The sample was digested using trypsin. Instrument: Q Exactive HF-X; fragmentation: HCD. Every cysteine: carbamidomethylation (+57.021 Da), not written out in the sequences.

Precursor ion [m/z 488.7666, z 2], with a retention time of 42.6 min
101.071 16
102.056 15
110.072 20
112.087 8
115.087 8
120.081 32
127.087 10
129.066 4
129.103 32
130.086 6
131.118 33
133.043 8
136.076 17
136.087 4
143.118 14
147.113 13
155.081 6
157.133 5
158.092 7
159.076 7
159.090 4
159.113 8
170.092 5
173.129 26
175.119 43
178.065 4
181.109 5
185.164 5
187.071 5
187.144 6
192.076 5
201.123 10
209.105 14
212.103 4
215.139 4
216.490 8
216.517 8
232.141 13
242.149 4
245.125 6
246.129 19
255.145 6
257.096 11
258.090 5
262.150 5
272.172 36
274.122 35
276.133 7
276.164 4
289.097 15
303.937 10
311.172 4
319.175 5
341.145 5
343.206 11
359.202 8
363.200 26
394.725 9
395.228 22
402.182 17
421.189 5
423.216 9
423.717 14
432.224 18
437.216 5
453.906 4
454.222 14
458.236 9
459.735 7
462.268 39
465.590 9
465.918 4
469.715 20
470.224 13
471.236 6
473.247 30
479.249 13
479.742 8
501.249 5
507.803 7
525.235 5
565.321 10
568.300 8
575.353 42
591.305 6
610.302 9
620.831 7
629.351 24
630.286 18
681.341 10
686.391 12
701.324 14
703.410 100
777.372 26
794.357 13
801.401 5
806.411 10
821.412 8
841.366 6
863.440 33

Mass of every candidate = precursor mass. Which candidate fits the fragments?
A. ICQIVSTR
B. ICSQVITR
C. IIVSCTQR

A = ICQIVSTR. Matched fragment ions of the b and y series: 10 for A, 6 for B and 3 for C.

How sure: 99%
Peak labels:
- 101.07: Q immonium
- 112.09: R-17 immonium
- 133.04: C(cam) immonium
- 158.09: y1-17
- 175.12: y1
- 246.13: a2
- 274.12: b2
- 276.16: y2
- 343.21: y6-18^2+
- 363.20: y3
- 402.18: b3
- 423.22: y7-18^2+
- 432.22: y7^2+
- 462.27: y4
- 501.25: internal CQIV
- 575.35: y5
- 686.39: y6-17
- 703.41: y6
- 863.44: y7